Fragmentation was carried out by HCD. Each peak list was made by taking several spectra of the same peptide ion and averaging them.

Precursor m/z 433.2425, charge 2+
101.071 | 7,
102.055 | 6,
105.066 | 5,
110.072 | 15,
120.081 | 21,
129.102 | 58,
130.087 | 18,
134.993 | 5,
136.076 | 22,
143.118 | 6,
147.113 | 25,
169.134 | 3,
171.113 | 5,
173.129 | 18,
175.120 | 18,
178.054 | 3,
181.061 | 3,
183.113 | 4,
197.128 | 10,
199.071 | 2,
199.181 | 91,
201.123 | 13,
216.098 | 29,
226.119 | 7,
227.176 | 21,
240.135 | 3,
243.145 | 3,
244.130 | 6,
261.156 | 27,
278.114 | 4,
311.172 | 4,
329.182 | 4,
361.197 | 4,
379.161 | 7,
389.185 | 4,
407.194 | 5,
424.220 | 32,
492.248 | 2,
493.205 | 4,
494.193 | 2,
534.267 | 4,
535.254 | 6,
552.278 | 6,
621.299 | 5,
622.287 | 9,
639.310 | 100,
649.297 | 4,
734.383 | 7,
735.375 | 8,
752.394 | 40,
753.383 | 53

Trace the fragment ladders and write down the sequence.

Precursor m/z 433.2425, charge 2+, neutral mass 864.470 Da.

Beginning at water plus a proton (19.018), read the y ions from the C-terminus:
y1 147.113: +128.095 = K
y2 261.156: +114.043 = N
y3 424.220: +163.064 = Y
y4 552.278: +128.058 = Q
y5 639.310: +87.032 = S
y6 752.394: +113.084 = L/I
Whole peptide (MH+) minus the last y ion: 113.08 = L/I

With a calculated mass of 864.471 Da, ILSQYNK is the matched peptide. The steps do not tell L from I, so the letters chosen there are not shown by the ladders.

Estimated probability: 99%
Marked peaks: {"101.071": "Q immonium", "129.102": "y1-H2O+", "130.087": "y1-NH3+", "136.076": "Y immonium", "147.113": "y1+", "173.129": "int LS-CO", "183.113": "int LS-H2O", "199.181": "a2+", "201.123": "int LS", "216.098": "int SQ", "227.176": "b2+", "243.145": "y2-H2O+", "244.130": "y2-NH3+", "261.156": "y2+", "278.114": "int YN", "311.172": "int LSQ-H2O", "329.182": "int LSQ", "379.161": "int SQY", "407.194": "y3-NH3+", "424.220": "y3+", "492.248": "int LSQY", "493.205": "int SQYN", "534.267": "y4-H2O+", "535.254": "y4-NH3+", "552.278": "y4+", "621.299": "y5-H2O+", "622.287": "y5-NH3+", "639.310": "y5+", "734.383": "y6-H2O+", "735.375": "y6-NH3+", "752.394": "y6+"}